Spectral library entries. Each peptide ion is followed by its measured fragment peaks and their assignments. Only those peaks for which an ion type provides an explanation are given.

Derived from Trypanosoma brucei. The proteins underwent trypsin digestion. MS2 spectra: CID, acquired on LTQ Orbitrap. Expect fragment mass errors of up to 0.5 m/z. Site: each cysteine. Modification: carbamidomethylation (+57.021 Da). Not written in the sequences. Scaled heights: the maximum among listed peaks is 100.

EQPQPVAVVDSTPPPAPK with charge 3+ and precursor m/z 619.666
244.24 ; intensité 10 "y2"
303.85 ; intensité 11 "y6 2+"
465.22 ; intensité 11 "b4-H2O"
554.53 ; intensité 14 "y11 2+"
576.04 ; intensité 14 "b11 2+"
606.38 ; intensité 100 "y6"
688.18 ; intensité 10 "y14 2+"
732.21 ; intensité 10 "b7-H2O"
750.36 ; intensité 19 "b7"
751.43 ; intensité 12 "b7 isotope"
800.44 ; intensité 23 "y16 2+"
807.63 ; intensité 21 "b16 2+"
849.44 ; intensité 21 "b8"
850.53 ; intensité 10 "b8 isotope"
909.56 ; intensité 15 "y9"
948.64 ; intensité 15 "b9"
1251.49 ; intensité 10 "b12"
Confidence: 0.99

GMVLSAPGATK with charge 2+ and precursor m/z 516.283
288.26 ; intensité 28 "b3"
422.32 ; intensité 27 "y9 2+"
473.30 ; intensité 61 "y5"
488.23 ; intensité 35 "b5"
507.19 ; intensité 53 "precursor-H2O 2+"
544.37 ; intensité 41 "y6"
559.26 ; intensité 28 "b6"
631.31 ; intensité 100 "y7"
632.38 ; intensité 17 "y7 isotope"
744.50 ; intensité 63 "y8"
843.56 ; intensité 17 "y9"
Confidence: 0.99

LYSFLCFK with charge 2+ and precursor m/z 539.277
249.24 ; intensité 17 "a2"
277.03 ; intensité 46 "b2"
294.26 ; intensité 2 "y2"
364.20 ; intensité 5 "b3"
392.36 ; intensité 15 "y6-H2O 2+"
454.27 ; intensité 9 "y3"
493.14 ; intensité 3 "b4-H2O"
530.44 ; intensité 54 "precursor-H2O 2+"
567.33 ; intensité 5 "y4"
624.32 ; intensité 2 "b5"
714.49 ; intensité 6 "y5"
783.39 ; intensité 25 "y6-H2O"
801.33 ; intensité 100 "y6"
802.42 ; intensité 27 "y6 isotope"
964.57 ; intensité 3 "y7"
Confidence: 0.99